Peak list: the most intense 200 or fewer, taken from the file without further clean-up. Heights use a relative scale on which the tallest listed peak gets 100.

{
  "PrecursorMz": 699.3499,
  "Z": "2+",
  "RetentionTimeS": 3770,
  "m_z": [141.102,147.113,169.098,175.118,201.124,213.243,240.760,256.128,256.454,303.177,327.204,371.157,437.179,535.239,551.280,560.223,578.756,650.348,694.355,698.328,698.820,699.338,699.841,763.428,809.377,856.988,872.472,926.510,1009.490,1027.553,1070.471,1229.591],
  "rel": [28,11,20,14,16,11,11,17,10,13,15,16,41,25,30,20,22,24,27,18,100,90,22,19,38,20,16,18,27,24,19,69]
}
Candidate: PASDTYIVFGEAK, probability 99%
Theoretical neutral mass: 1396.6874 Da | Precursor mass error: -1.6 ppm
Assigned peaks: {"1229.591": "y11", "551.280": "y5", "141.102": "a2", "1027.553": "y9", "650.348": "y6", "169.098": "b2", "763.428": "y7", "926.510": "y8", "256.128": "b3", "201.124": "y2-NH3", "371.157": "b4", "147.113": "y1"}

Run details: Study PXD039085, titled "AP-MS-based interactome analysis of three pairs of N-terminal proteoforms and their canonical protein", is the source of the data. The biological source of the sample is Homo sapiens. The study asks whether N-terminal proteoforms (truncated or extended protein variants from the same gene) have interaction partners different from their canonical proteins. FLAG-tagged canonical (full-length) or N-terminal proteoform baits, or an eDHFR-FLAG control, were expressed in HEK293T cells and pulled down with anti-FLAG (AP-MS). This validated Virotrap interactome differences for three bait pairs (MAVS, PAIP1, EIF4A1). Sample conditions: strain: HEK293T; material: cells (anti-FLAG pull-down from lysate); treatment: bait PAIP1-FLAG canonical (full-length). Digestion was done with trypsin. For these measurements the instrument was Q Exactive HF and fragmentation was done by HCD.